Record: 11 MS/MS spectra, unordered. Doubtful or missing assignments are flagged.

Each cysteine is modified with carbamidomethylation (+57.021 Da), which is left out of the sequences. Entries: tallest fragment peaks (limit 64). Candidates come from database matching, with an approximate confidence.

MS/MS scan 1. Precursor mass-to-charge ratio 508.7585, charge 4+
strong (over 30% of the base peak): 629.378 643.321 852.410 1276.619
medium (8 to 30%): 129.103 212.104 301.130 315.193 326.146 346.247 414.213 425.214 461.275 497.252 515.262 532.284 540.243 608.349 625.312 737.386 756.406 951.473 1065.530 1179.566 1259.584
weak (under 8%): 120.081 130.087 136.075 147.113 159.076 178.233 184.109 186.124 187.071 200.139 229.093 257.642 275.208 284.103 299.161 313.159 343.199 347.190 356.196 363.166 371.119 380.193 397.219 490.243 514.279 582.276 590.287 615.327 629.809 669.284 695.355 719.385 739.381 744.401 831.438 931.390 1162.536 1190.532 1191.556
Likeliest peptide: YHLTQLPNNVDEFDAKK [confident, 99%]
Mods: none | Precursor mass error: -0.6 ppm
Assigned peaks: 147.113 -> y1, 275.208 -> y2, 346.247 -> y3, 461.275 -> y4, 608.349 -> y5, 737.386 -> y6, 852.410 -> y7, 951.473 -> y8, 1065.530 -> y9, 1179.566 -> y10, 590.287 -> y10^2, 1276.619 -> y11, 695.355 -> y12^2, 301.130 -> b2, 414.213 -> b3, 515.262 -> b4, 643.321 -> b5, 756.406 -> b6, 129.103 -> y1-H2O, 130.087 -> y1-NH3, 1162.536 -> y10-NH3, 1259.584 -> y11-NH3, 629.809 -> y11-H2O^2, 497.252 -> b4-H2O, 625.312 -> b5-H2O, 313.159 -> b5-H2O^2, 739.381 -> b6-NH3, 615.327 -> a5, 159.076 -> internal DA-CO, 184.109 -> internal PN-CO, 187.071 -> internal DA, 200.139 -> internal AK, 212.104 -> internal PN, 229.093 -> internal NN, 326.146 -> internal PNN, 343.199 -> internal LTQ, 425.214 -> internal PNNV, 540.243 -> internal PNNVD, 669.284 -> internal PNNVDE, 120.081 -> imm(F), 136.075 -> imm(Y)

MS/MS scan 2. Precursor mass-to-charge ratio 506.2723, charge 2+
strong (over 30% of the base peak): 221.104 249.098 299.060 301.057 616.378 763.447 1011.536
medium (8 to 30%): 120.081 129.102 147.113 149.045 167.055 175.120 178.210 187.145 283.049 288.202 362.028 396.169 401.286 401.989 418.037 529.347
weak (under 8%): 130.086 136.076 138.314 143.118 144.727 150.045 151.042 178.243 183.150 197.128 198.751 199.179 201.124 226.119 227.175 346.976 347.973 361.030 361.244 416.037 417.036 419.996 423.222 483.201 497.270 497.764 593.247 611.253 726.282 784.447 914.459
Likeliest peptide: (pyro)-QHFSQLLR [confident, 99%]
Mods: cyclisation to pyroglutamate on the N-terminus | Precursor mass error: +0.3 ppm
Assigned peaks: 175.120 -> y1, 288.202 -> y2, 401.286 -> y3, 529.347 -> y4, 616.378 -> y5, 763.447 -> y6, 249.098 -> b2, 396.169 -> b3, 483.201 -> b4, 611.253 -> b5, 593.247 -> b5-H2O, 221.104 -> a2, 497.270 -> precursor-H2O^2, 497.764 -> precursor-NH3^2, 1011.536 -> precursor, 199.179 -> internal LL-CO, 227.175 -> internal LL, 120.081 -> imm(F)

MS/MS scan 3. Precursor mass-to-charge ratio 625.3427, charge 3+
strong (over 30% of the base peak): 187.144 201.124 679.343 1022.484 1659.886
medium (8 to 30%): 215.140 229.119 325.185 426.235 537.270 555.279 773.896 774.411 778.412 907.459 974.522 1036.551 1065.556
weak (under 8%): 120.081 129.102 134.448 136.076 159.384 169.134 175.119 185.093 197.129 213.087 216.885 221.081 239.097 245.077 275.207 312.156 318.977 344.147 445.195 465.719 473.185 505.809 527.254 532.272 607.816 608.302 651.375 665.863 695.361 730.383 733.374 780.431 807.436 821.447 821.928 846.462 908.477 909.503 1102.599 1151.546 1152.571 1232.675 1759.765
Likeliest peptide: TLLSEVEKQIAEEEKK [confident, 99%]
Mods: none | Precursor mass error: +1.0 ppm
Assigned peaks: 275.207 -> y2, 733.374 -> y6, 846.462 -> y7, 974.522 -> y8, 1102.599 -> y9, 665.863 -> y11^2, 730.383 -> y12^2, 773.896 -> y13^2, 1659.886 -> y14, 215.140 -> b2, 129.102 -> y1-H2O, 607.816 -> y10-NH3^2, 821.447 -> y14-H2O^2, 821.928 -> y14-NH3^2, 197.129 -> b2-H2O, 187.144 -> a2, 445.195 -> internal SEVE

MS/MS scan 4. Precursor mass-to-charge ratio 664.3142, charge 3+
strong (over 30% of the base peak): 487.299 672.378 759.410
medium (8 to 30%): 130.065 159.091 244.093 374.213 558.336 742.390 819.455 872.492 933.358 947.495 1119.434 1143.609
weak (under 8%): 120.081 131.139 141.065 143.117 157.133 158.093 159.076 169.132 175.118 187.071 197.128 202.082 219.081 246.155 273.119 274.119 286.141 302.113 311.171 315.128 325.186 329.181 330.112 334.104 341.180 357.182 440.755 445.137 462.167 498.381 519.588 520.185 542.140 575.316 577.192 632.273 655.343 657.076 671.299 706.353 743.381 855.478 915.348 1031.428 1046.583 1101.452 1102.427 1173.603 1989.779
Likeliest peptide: GEGLDQAM(ox)DWLSNALQAR [confident, 99%]
Mods: oxidation on M8 | Precursor mass error: -0.3 ppm
Assigned peaks: 175.118 -> y1, 246.155 -> y2, 374.213 -> y3, 487.299 -> y4, 558.336 -> y5, 672.378 -> y6, 759.410 -> y7, 872.492 -> y8, 1173.603 -> y10, 187.071 -> b2, 244.093 -> b3, 357.182 -> b4, 671.299 -> b7, 933.358 -> b9, 1119.434 -> b10, 158.093 -> y1-NH3, 655.343 -> y6-NH3, 742.390 -> y7-NH3, 855.478 -> y8-NH3, 915.348 -> b9-H2O, 1102.427 -> b10-NH3, 159.076 -> a2, 329.181 -> a4, 202.082 -> internal SN, 219.081 -> internal AM(ox), 273.119 -> internal SNA, 274.119 -> internal DW-CO, 286.141 -> internal GLD, 302.113 -> internal DW, 315.128 -> internal DQA, 334.104 -> internal AM(ox)D, 462.167 -> internal DQAM(ox), 520.185 -> internal AM(ox)DW, 159.091 -> imm(W)

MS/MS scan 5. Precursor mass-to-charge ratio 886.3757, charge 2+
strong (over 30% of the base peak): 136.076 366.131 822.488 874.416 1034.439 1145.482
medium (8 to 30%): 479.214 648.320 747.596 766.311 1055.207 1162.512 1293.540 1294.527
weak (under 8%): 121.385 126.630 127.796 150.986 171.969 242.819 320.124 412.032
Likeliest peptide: SDYLMQCPENNCIK [probable, 90%]
Mods: only the fixed ones | Precursor mass error: -0.4 ppm
Assigned peaks: 648.320 -> y5, 874.416 -> y7, 1034.439 -> y8, 1162.512 -> y9, 1293.540 -> y10, 366.131 -> b3, 479.214 -> b4, 1145.482 -> y9-NH3, 136.076 -> imm(Y)

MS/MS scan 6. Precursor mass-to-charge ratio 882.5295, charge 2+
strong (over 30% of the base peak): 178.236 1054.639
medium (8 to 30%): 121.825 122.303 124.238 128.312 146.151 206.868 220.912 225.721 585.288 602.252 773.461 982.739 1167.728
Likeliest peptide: QLANAVLPLAPPPPLPR [possible, 60%]
Assigned peaks: 773.461 -> y7, 1054.639 -> y10, 1167.728 -> y11

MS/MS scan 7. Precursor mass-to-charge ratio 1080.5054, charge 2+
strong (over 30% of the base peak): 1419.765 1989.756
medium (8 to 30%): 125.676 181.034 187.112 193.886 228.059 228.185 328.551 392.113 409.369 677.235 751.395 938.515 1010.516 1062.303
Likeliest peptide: DM(ox)EEGYPGDLVTSVVYELK [possible, 60%]
Assigned peaks: 938.515 -> y8, 1419.765 -> y13, 392.113 -> b3

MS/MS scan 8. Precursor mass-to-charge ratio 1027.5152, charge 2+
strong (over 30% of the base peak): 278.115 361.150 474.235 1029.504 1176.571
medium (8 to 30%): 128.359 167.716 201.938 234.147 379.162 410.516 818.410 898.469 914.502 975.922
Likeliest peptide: NYTIISSVFPNPDQIMSK [probable, 90%]
Mods: none | Precursor mass error: -1.5 ppm
Assigned peaks: 234.147 -> y2, 818.410 -> y7, 1029.504 -> y9, 1176.571 -> y10, 278.115 -> b2, 379.162 -> b3, 361.150 -> b3-H2O, 474.235 -> b4-H2O

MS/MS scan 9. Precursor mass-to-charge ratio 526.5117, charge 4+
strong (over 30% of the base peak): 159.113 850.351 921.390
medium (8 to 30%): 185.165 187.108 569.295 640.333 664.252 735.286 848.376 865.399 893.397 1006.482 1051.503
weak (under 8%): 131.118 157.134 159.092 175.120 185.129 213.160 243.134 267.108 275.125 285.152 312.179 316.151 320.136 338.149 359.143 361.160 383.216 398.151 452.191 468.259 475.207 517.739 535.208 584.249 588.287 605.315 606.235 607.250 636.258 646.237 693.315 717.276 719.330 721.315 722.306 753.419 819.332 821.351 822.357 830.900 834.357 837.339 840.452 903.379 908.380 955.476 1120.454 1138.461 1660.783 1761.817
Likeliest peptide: VLETPAHDDAVDSIAWAHR [confident, 99%]
Mods: none | Precursor mass error: -0.2 ppm
Assigned peaks: 175.120 -> y1, 312.179 -> y2, 383.216 -> y3, 569.295 -> y4, 285.152 -> y4^2, 640.333 -> y5, 753.419 -> y6, 840.452 -> y7, 955.476 -> y8, 1660.783 -> y15, 830.900 -> y15^2, 213.160 -> b2, 185.165 -> a2, 159.092 -> imm(W)

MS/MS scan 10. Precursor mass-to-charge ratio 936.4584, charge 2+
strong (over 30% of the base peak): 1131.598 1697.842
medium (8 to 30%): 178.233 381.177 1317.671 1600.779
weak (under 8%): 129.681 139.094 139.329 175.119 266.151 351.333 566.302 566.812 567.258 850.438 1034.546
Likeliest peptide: SSPPADWPPAAYNLVMR [probable, 90%]
Mods: none | Precursor mass error: -0.7 ppm
Assigned peaks: 175.119 -> y1, 1034.546 -> y9, 1131.598 -> y10, 566.302 -> y10^2, 1317.671 -> y11, 1600.779 -> y14, 1697.842 -> y15, 266.151 -> internal PPA, 381.177 -> internal PPAD, 567.258 -> internal PPADW

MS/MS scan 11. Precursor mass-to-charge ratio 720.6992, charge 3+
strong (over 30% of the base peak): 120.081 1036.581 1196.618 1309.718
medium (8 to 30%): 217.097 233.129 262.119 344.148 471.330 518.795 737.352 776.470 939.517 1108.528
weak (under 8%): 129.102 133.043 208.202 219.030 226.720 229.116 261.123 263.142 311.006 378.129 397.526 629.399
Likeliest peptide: FNFDDLVICPYFGTPVKK [probable, 90%]
Mods: only the fixed ones | Precursor mass error: -0.2 ppm
Assigned peaks: 471.330 -> y4, 629.399 -> y6, 776.470 -> y7, 1036.581 -> y9, 518.795 -> y9^2, 1196.618 -> y10, 262.119 -> b2, 129.102 -> y1-H2O, 229.116 -> internal DL, 233.129 -> internal PY-CO, 261.123 -> internal PY, 344.148 -> internal DDL, 378.129 -> internal FDD, 120.081 -> imm(F), 133.043 -> imm(C(cam))

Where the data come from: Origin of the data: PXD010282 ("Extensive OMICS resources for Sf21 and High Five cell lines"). Species listed for the study: Spodoptera frugiperda and Trichoplusia ni. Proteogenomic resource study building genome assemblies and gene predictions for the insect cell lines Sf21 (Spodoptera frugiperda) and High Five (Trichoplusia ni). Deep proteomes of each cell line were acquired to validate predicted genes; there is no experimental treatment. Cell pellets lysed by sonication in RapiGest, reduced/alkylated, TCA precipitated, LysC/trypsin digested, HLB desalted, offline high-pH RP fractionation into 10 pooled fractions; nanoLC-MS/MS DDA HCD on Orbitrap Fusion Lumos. Protease for the digest: trypsin. Processing: isotope clusters collapsed and converted to charge 1; other peaks left as measured.